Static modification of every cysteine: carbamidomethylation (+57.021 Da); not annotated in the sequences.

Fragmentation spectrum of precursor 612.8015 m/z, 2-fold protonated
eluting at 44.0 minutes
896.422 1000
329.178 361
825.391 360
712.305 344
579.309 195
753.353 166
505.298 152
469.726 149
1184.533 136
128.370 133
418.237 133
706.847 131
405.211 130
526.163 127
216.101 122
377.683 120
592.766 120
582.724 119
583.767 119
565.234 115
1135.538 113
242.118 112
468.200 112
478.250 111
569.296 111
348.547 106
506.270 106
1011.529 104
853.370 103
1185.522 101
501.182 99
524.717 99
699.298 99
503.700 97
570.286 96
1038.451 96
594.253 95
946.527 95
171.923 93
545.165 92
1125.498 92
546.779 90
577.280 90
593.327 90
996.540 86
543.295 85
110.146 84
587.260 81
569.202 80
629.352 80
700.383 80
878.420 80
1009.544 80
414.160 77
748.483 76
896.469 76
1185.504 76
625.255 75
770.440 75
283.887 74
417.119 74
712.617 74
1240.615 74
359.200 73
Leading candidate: TNIAIFCETR (likely, 80%); or NTIAIFCETR (long shot, 15%)
More than one sequence is compatible with the scan.
Precursor neutral mass: 1223.588 Da
Identified fragments for the first candidate: b2+ 216.101 | b3+ 329.178 | y3+ 405.211 | y4+ 565.234 | y5+ 712.305 | y6+ 825.391 | y7-H2O+ 878.420 | y7+ 896.422

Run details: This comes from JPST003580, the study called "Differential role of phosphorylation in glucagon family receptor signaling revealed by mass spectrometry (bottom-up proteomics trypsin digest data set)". Sampled organism(s): Homo sapiens. Conditions of this sample: strain: FreeStyle 293-F; material: cells; treatment: GIP (1-42); dose: 1 µM; time: 10 min. Protease used: trypsin.